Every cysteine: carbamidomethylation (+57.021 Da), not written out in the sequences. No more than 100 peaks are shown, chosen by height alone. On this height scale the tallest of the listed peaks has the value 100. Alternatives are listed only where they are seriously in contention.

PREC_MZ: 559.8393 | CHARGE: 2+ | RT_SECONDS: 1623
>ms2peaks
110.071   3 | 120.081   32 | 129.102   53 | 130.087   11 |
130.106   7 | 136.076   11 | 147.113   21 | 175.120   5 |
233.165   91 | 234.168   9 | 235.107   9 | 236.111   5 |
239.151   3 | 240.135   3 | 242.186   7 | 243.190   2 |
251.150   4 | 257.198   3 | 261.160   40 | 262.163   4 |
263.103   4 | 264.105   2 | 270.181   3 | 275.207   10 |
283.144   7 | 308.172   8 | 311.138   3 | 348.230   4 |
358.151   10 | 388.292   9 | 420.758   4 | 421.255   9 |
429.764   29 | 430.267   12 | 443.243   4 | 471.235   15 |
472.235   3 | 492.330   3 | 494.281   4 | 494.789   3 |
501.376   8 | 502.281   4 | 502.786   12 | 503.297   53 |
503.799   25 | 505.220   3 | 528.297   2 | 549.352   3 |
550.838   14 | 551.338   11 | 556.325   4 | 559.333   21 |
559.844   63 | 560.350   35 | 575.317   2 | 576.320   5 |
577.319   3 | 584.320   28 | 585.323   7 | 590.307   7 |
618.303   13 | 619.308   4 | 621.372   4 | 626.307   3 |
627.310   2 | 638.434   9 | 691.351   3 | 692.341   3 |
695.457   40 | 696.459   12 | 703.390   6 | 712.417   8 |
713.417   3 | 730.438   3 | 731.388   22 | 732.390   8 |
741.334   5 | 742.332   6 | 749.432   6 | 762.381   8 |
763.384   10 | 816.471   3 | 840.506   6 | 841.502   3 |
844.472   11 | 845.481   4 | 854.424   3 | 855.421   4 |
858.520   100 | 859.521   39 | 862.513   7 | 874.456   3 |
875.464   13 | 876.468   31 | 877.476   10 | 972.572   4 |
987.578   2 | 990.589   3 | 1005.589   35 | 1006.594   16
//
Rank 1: IFYGHLLKK
P(correct): 99%
Elemental formula: C56H87N13O11 | Monoisotopic mass: 1117.6648 Da | Error: -0.7 ppm | Share of listed intensity explained: 69% | Cleavages seen: 8 of 8 | Observed mass: 1117.664 Da | Order not shown by the fragments: none
Fragment annotation:
ion	m/z
imm. H	110.071
imm. F	120.081
y1-H2O	129.102
y1-NH3	130.087
y1-H2O isotope	130.106
imm. Y	136.076
y1	147.113
a2	233.165
a2 isotope	234.168
LK internal	242.186
LK internal isotope	243.190
HL internal	251.150
y2-H2O	257.198
b2	261.160
b2 isotope	262.163
y2	275.207
FY-CO internal	283.144
GHL internal	308.172
FY internal	311.138
y6++	348.230
YGH internal	358.151
y3	388.292
y7-NH3++	421.255
y7++	429.764
y7++ isotope	430.267
YGHL internal	471.235
YGHL internal isotope	472.235
HLLK internal	492.330
y8-NH3++	494.789
y4	501.376
y8++	503.297
y8++ isotope	503.799
FYGH internal	505.220
precursor-H2O++	550.838
precursor-H2O++ isotope	551.338
a5	590.307
b5	618.303
b5 isotope	619.308
y5	638.434
y6	695.457
y6 isotope	696.459
a6	703.390
b6	731.388
b6 isotope	732.390
a7	816.471
b7	844.472
b7 isotope	845.481
y7	858.520
y7 isotope	859.521
b8	972.572
y8	1005.589
y8 isotope	1006.594

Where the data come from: Recorded for this sample: run type: standard. The technique used to fragment the peptides was HCD. Sample: chemically synthesised peptides.